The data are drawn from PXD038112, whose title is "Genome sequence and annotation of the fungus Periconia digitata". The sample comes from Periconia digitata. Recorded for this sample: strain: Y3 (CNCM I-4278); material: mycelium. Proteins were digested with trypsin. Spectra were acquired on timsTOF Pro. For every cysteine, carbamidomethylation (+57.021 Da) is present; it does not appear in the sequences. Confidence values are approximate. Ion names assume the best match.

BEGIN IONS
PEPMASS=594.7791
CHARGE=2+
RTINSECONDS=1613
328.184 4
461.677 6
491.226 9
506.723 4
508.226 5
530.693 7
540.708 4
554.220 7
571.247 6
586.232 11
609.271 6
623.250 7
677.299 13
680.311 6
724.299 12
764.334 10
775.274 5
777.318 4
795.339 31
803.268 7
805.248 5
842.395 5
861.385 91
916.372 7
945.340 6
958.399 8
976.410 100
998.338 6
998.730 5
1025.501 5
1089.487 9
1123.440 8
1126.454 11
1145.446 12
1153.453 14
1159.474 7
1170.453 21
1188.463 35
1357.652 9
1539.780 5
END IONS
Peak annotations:
- 328.18: b3
- 491.23: y4
- 508.23: int. PSWH
- 609.27: int. PSWHT
- 677.30: y5
- 680.31: int. PSWHTA
- 764.33: y6
- 861.39: y7
- 958.40: y8-H2O
- 976.41: y8
- 1089.49: y9
Peptide: VLDPSWHTAY (0.99)
Modified residues: none
Molecular formula: C56H77N13O16
Calculated mass: 1187.5611 Da
Mass error: -14.7 ppm
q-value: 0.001
Protein: Mitochondrial aspartate-glutamate transporter AGC1 (PDIGIT_LOCUS9158, A0A9W4UGH8)
Residues: 415-424
Organism: Periconia digitata
Cleavage: one end was not made by the enzyme
Order not fixed by the main ion series: H7-Y10